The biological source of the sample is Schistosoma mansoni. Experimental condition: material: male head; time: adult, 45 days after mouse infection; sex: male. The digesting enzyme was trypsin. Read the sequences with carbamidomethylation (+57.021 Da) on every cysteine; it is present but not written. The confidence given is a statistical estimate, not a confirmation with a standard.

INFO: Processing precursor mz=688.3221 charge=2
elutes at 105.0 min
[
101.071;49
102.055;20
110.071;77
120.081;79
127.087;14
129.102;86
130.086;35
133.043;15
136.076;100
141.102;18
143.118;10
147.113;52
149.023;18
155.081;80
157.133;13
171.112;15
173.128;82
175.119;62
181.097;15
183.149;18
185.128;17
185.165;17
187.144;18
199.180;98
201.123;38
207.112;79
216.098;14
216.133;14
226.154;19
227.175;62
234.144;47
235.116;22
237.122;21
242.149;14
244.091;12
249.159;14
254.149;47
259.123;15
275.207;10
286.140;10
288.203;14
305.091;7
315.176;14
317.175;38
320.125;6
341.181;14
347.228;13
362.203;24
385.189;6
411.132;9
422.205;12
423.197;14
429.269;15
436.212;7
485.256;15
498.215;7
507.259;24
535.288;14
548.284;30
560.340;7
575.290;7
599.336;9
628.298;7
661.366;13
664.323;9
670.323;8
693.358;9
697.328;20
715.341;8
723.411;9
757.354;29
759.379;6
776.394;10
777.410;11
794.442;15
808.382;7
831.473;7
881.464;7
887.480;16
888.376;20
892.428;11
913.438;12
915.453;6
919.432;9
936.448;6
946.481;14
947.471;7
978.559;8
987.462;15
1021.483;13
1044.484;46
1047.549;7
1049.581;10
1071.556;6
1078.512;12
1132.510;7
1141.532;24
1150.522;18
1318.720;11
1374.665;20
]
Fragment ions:
147.113  y1
234.144  y2
347.228  y3
507.259  y4
670.323  y5
757.354  y6
987.462  y8
1044.484  y9
1141.532  y10
129.102  y1-H2O
130.086  y1-NH3
216.133  y2-H2O
207.112  a2
254.149  internal PGV
385.189  internal PGVM
411.132  internal SYC
120.081  imm. F
133.043  imm. C(cam)
136.076  imm. Y
Candidate peptides:
1. SFPGVMSYCISK - 99%
PTMs: only the fixed ones
Order not fixed by the main ion series: S1-F2, V5-M6
Probable co-eluting peptide: SIQTDGLLWGASK, charge 2, m/z 688.37; its peaks: b2 201.123, y4 362.203, y5 548.284, y6 661.366, y8 831.473, y10 1047.549